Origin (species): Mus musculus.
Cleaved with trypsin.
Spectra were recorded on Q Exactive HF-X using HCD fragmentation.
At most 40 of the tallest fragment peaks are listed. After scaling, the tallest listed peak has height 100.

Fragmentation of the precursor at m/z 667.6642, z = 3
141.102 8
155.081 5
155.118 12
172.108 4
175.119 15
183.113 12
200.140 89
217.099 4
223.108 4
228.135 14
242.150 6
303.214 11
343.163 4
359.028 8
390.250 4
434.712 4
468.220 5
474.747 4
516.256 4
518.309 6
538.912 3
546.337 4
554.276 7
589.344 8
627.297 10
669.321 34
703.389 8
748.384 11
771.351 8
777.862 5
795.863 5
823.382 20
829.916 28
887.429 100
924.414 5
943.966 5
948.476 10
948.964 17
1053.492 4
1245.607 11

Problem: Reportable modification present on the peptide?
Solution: Negative.

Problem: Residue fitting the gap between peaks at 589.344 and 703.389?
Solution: The distance between the peaks is 114.045, which fits the residue mass of asparagine (N), 114.043.

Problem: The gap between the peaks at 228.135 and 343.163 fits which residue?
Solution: The peaks are 115.028 apart, matching aspartate (D) with residue mass 115.027.

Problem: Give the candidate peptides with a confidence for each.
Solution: {"NIDYYRLDGSTNAQSRK": 0.99}

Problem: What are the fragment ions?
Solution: 200.140 a2, 228.135 b2, 303.214 y2, 343.163 b3, 390.250 y3, 474.747 y9++, 518.309 y4, 589.344 y5, 703.389 y6, 748.384 y13++, 829.916 y14++, 887.429 y15++, 943.966 y16++, 948.476 y9, 1053.492 b8

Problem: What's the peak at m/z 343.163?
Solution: The ion observed at m/z 343.163 is b3. It represents the first 3 residues (NID), charge 1+.

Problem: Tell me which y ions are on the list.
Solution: y2, y3, y4, y5, y6, y9, y13, y14, y15 and y16.

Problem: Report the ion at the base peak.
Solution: The signal at m/z 887.429 corresponds to y15++, namely the last 15 residues (DYYRLDGSTNAQSRK), charge 2+.

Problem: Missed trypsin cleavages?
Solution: Cleavage did not occur after R6 and R16; the total is 2.